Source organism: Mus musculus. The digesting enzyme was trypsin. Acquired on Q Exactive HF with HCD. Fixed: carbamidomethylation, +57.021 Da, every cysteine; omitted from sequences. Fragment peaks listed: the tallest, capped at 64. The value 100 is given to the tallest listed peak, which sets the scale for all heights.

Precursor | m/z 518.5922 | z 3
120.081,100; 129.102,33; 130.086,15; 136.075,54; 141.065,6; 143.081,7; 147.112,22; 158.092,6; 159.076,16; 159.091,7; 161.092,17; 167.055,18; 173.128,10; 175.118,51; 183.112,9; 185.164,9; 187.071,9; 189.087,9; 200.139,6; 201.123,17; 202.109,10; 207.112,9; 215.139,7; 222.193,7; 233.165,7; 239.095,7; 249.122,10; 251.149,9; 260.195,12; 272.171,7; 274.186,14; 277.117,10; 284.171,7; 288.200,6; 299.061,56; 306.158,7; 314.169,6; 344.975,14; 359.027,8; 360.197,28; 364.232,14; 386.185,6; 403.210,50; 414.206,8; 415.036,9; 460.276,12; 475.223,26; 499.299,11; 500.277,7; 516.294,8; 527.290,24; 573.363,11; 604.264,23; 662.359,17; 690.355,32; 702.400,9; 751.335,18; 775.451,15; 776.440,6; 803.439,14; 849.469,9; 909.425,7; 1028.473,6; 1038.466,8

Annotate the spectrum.
175.118 [y1]; 306.158 [y2]; 403.210 [y3]; 202.109 [y3^2+]; 516.294 [y4]; 364.232 [b3]; 909.425 [b8]; 1038.466 [b9]; 158.092 [y1-NH3]; 386.185 [y3-NH3]; 314.169 [y5-H2O^2+]

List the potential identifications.
1. LLHLDSDDEIPMR [98%]

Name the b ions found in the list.
b3, b8 and b9.

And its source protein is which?
Centrosome and spindle pole associated protein 1 (Cspp1, B2RX88), residues 910 to 922.